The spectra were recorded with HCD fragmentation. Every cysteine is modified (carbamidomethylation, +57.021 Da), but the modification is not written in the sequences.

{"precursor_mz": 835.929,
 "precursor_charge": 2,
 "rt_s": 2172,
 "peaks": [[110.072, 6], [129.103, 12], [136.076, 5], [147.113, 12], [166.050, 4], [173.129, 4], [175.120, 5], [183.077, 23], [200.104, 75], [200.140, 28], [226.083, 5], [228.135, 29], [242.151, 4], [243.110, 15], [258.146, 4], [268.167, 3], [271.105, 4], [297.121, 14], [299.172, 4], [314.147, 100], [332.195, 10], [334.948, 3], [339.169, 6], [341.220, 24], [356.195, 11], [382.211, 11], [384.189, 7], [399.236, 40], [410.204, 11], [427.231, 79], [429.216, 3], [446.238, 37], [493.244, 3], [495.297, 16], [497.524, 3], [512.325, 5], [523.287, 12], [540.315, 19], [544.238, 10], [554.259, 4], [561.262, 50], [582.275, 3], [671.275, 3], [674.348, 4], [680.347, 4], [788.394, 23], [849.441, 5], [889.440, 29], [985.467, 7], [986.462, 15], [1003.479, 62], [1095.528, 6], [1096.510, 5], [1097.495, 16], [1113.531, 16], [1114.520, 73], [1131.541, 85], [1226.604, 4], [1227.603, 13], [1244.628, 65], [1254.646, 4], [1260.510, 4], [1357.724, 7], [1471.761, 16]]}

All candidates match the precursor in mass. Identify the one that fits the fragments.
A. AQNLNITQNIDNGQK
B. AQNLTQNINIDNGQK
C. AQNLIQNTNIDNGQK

Best fit: C
b and y ions with a match: 12 for A, 12 for B and 16 for C.

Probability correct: 99%
Fragment matches: y(1)-H2O = 129.103, y(1) = 147.113, b(2)-NH3 = 183.077, b(2) = 200.104, internal NL-CO = 200.140, internal NL = 228.135, internal IQ = 242.151, internal QN = 243.110, y(2)-NH3 = 258.146, b(3)-NH3 = 297.121, b(3) = 314.147, y(3) = 332.195, internal NLI = 341.220, internal QNL = 356.195, a(4) = 399.236, b(4)-NH3 = 410.204, b(4) = 427.231, y(4)-NH3 = 429.216, y(4) = 446.238, y(9)-H2O++ = 493.244, a(5) = 512.325, b(5)-NH3 = 523.287, b(5) = 540.315, y(5)-NH3 = 544.238, y(5) = 561.262, y(6) = 674.348, y(7) = 788.394, y(8) = 889.440, y(9)-H2O = 985.467, y(9)-NH3 = 986.462, y(9) = 1003.479, y(10)-H2O = 1113.531, y(10)-NH3 = 1114.520, y(10) = 1131.541, y(11)-H2O = 1226.604, y(11)-NH3 = 1227.603, y(11) = 1244.628, y(12) = 1357.724, y(13) = 1471.761